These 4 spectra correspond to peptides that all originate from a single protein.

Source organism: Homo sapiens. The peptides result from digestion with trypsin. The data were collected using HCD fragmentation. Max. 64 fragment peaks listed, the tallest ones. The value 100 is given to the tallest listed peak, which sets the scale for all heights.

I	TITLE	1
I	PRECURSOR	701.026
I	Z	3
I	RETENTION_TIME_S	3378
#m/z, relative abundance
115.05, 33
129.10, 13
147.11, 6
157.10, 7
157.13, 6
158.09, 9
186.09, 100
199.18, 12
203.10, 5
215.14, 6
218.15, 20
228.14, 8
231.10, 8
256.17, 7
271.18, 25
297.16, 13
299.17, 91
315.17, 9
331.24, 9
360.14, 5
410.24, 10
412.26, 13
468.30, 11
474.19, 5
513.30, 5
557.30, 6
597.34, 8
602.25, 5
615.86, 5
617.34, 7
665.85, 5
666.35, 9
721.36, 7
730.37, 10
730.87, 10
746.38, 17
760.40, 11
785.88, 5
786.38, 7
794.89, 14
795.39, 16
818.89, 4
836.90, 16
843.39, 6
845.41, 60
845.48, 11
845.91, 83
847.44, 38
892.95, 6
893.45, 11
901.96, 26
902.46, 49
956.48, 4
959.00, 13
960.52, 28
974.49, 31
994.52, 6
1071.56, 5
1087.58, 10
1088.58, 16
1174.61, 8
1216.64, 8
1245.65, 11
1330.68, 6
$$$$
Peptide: [+43.0058]-AALITEENQQLSYEHIAK
Assignment confidence: very strong, 99%
Peak annotations: 115.05 -> b1; 129.10 -> y1-H2O; 147.11 -> y1; 158.09 -> a2; 186.09 -> b2; 203.10 -> internal-TE-CO; 215.14 -> internal-IT; 218.15 -> y2; 231.10 -> internal-TE; 271.18 -> a3; 299.17 -> b3; 331.24 -> y3; 360.14 -> internal-TEE; 412.26 -> b4; 468.30 -> y4; 474.19 -> internal-TEEN; 513.30 -> b5; 597.34 -> y5; 665.85 -> y11²⁺; 721.36 -> y12-H2O²⁺; 730.37 -> y12²⁺; 730.87 -> y12²⁺ isotope; 760.40 -> y6; 785.88 -> y13-H2O²⁺; 786.38 -> y13-H2O²⁺ isotope; 794.89 -> y13²⁺; 795.39 -> y13²⁺ isotope; 836.90 -> y14-NH3²⁺; 845.41 -> y14²⁺; 845.91 -> y14²⁺ isotope; 847.44 -> y7; 892.95 -> y15-H2O²⁺; 893.45 -> y15-NH3²⁺; 901.96 -> y15²⁺; 902.46 -> y15²⁺ isotope; 960.52 -> y8; 1071.56 -> y9-NH3; 1088.58 -> y9; 1216.64 -> y10; 1330.68 -> y11

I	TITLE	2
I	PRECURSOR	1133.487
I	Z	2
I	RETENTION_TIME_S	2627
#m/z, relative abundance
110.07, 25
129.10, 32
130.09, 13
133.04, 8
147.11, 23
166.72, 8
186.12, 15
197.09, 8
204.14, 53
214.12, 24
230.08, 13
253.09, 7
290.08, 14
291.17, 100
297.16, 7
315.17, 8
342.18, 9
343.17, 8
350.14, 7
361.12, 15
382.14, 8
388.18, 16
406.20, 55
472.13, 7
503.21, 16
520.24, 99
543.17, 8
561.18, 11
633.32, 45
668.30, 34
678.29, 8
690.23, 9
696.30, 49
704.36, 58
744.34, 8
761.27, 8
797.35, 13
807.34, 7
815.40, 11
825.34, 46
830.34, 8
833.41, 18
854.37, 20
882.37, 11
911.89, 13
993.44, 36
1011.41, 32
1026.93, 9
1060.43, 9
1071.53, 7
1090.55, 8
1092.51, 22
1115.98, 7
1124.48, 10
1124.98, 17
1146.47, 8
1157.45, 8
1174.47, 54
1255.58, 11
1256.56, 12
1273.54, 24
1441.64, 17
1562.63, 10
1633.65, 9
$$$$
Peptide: VNTEDHQ[+0.9840]GEYVC[+57.0215]EALNDSGK
Assignment confidence: very strong, 99%
Peak annotations: 110.07 -> imm. H; 129.10 -> y1-H2O; 130.09 -> y1-NH3; 133.04 -> imm. C(cam); 147.11 -> y1; 186.12 -> a2; 197.09 -> b2-NH3; 204.14 -> y2; 214.12 -> b2; 230.08 -> internal-ND; 253.09 -> internal-DH; 290.08 -> internal-C[+57.0215]E; 291.17 -> y3; 297.16 -> b3-H2O; 315.17 -> b3; 343.17 -> internal-LND; 350.14 -> internal-GEY; 361.12 -> internal-C[+57.0215]EA; 382.14 -> internal-EDH; 388.18 -> y4-H2O; 406.20 -> y4; 503.21 -> y5-NH3; 520.24 -> y5; 633.32 -> y6; 668.30 -> a6; 678.29 -> b6-H2O; 696.30 -> b6; 704.36 -> y7; 797.35 -> a7; 807.34 -> b7-H2O; 815.40 -> y8-H2O; 825.34 -> b7; 833.41 -> y8; 854.37 -> y15²⁺; 882.37 -> b8; 911.89 -> y16²⁺; 993.44 -> y9; 1011.41 -> b9; 1026.93 -> y18²⁺; 1060.43 -> b19²⁺; 1092.51 -> y10; 1124.48 -> p-H2O²⁺; 1124.98 -> p-NH3²⁺; 1146.47 -> a10; 1157.45 -> b10-NH3; 1174.47 -> b10; 1273.54 -> b11; 1441.64 -> y13; 1633.65 -> b14

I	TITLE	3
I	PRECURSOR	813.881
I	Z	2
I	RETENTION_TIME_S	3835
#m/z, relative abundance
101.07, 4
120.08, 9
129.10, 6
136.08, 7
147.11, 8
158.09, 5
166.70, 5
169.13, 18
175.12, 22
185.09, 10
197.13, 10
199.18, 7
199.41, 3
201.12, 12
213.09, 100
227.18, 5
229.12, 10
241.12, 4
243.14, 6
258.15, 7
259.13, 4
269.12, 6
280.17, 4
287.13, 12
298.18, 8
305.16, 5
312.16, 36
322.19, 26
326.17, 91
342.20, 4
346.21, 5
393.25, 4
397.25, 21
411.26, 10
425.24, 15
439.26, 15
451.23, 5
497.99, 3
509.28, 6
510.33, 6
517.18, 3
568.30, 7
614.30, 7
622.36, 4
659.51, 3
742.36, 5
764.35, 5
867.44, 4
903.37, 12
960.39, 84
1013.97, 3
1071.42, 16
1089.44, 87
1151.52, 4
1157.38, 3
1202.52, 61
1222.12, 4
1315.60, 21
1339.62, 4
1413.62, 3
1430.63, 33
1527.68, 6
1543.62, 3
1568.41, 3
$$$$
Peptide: VPDLLEGC[+57.0215]Q[+0.9840]YEFR
Assignment confidence: very strong, 99%
Peak annotations: 120.08 -> imm. F; 136.08 -> imm. Y; 158.09 -> y1-NH3; 169.13 -> a2; 175.12 -> y1; 185.09 -> internal-PD-CO; 197.13 -> b2; 199.18 -> internal-LL-CO; 201.12 -> internal-DL-CO; 213.09 -> internal-PD; 227.18 -> internal-LL; 229.12 -> internal-DL; 243.14 -> internal-LE; 305.16 -> y2-NH3; 312.16 -> b3; 322.19 -> y2; 326.17 -> internal-PDL; 342.20 -> internal-DLL; 397.25 -> a4; 425.24 -> b4; 439.26 -> internal-PDLL; 451.23 -> y3; 568.30 -> internal-PDLLE; 614.30 -> y4; 764.35 -> y12²⁺; 903.37 -> y6; 960.39 -> y7; 1071.42 -> y8-H2O; 1089.44 -> y8; 1202.52 -> y9; 1315.60 -> y10; 1413.62 -> y11-NH3; 1430.63 -> y11; 1527.68 -> y12

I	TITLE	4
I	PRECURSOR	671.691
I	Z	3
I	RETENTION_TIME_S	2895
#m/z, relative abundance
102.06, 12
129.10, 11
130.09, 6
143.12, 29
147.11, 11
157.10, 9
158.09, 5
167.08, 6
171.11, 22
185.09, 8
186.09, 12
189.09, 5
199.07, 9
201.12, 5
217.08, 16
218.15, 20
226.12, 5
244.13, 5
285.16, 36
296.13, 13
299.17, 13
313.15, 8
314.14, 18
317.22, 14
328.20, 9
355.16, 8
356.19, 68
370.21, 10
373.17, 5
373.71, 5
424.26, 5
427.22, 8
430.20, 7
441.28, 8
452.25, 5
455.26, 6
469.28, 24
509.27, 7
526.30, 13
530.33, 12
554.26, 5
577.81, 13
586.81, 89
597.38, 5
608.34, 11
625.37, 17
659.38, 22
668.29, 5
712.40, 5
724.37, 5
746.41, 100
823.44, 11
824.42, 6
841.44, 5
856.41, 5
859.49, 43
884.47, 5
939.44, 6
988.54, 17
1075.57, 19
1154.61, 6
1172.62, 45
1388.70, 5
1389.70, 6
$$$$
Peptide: AVNAIGVSEPSEISENVVAK
Assignment confidence: very strong, 99%
Peak annotations: 102.06 -> imm. E; 129.10 -> y1-H2O; 130.09 -> y1-NH3; 143.12 -> a2; 147.11 -> y1; 157.10 -> internal-GV; 158.09 -> internal-NA-CO; 167.08 -> internal-PS-H2O; 171.11 -> b2; 185.09 -> internal-PS; 186.09 -> internal-NA; 189.09 -> internal-SE-CO; 199.07 -> internal-SE-H2O; 201.12 -> y2-NH3; 217.08 -> internal-SE; 218.15 -> y2; 226.12 -> internal-GVS-H2O; 244.13 -> internal-GVS; 285.16 -> b3; 296.13 -> internal-SEP-H2O; 299.17 -> internal-NAI; 314.14 -> internal-SEP; 317.22 -> y3; 328.20 -> a4; 356.19 -> b4; 373.17 -> internal-GVSE; 373.71 -> y7²⁺; 427.22 -> internal-PSEI; 430.20 -> internal-SENV; 441.28 -> a5; 452.25 -> b5-NH3; 469.28 -> b5; 509.27 -> b6-NH3; 526.30 -> b6; 530.33 -> y5; 577.81 -> y11-H2O²⁺; 586.81 -> y11²⁺; 597.38 -> a7; 608.34 -> b7-NH3; 625.37 -> b7; 659.38 -> y6; 712.40 -> b8; 746.41 -> y7; 823.44 -> b9-H2O; 824.42 -> b9-NH3; 841.44 -> b9; 859.49 -> y8; 988.54 -> y9; 1075.57 -> y10; 1154.61 -> y11-H2O; 1172.62 -> y11; 1388.70 -> y13; 1389.70 -> y13 isotope

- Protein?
  Titin (TTN, Q8WZ42).